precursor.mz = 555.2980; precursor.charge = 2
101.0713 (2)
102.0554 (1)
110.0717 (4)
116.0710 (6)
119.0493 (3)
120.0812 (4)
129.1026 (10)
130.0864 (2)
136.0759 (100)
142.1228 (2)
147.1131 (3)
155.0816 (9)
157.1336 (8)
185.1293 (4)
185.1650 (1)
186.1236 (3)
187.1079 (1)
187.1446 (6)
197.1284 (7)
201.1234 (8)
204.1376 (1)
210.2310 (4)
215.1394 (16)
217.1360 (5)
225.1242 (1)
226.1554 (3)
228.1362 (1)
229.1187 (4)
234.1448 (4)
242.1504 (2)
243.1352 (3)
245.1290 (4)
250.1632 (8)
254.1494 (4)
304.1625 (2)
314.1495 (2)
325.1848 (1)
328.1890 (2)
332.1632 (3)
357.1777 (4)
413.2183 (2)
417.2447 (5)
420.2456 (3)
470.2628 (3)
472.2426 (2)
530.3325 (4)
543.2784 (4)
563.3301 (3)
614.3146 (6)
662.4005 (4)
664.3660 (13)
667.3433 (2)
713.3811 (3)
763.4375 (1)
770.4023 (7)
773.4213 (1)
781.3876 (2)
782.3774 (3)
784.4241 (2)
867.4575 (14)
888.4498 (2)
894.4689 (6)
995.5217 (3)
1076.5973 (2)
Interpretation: ELPGVAALN[-17.0265]DK (0.70)
Fragment assignments:
101.0713 (2) = unassigned
102.0554 (1) = a(1)
110.0717 (4) = unassigned
116.0710 (6) = unassigned
119.0493 (3) = unassigned
120.0812 (4) = unassigned
129.1026 (10) = y(1)-H2O
130.0864 (2) = y(1)-NH3
136.0759 (100) = unassigned
142.1228 (2) = unassigned
147.1131 (3) = y(1)
155.0816 (9) = unassigned
157.1336 (8) = unassigned
185.1293 (4) = unassigned
185.1650 (1) = unassigned
186.1236 (3) = unassigned
187.1079 (1) = unassigned
187.1446 (6) = unassigned
197.1284 (7) = unassigned
201.1234 (8) = unassigned
204.1376 (1) = unassigned
210.2310 (4) = unassigned
215.1394 (16) = a(2)
217.1360 (5) = unassigned
225.1242 (1) = b(2)-H2O
226.1554 (3) = unassigned
228.1362 (1) = unassigned
229.1187 (4) = unassigned
234.1448 (4) = unassigned
242.1504 (2) = unassigned
243.1352 (3) = b(2)
245.1290 (4) = unassigned
250.1632 (8) = unassigned
254.1494 (4) = unassigned
304.1625 (2) = unassigned
314.1495 (2) = unassigned
325.1848 (1) = unassigned
328.1890 (2) = unassigned
332.1632 (3) = unassigned
357.1777 (4) = unassigned
413.2183 (2) = unassigned
417.2447 (5) = unassigned
420.2456 (3) = unassigned
470.2628 (3) = unassigned
472.2426 (2) = y(4)
530.3325 (4) = unassigned
543.2784 (4) = y(5)
563.3301 (3) = unassigned
614.3146 (6) = y(6)
662.4005 (4) = unassigned
664.3660 (13) = unassigned
667.3433 (2) = unassigned
713.3811 (3) = y(7)
763.4375 (1) = unassigned
770.4023 (7) = y(8)
773.4213 (1) = unassigned
781.3876 (2) = unassigned
782.3774 (3) = unassigned
784.4241 (2) = unassigned
867.4575 (14) = y(9)
888.4498 (2) = unassigned
894.4689 (6) = unassigned
995.5217 (3) = unassigned
1076.5973 (2) = unassigned

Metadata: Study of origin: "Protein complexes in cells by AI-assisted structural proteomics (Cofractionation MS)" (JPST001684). The sample originates from Bacillus subtilis subsp. subtilis str. 168. Sample details: strain: 168. Cleaved with trypsin. The mass spectrometer was Q Exactive.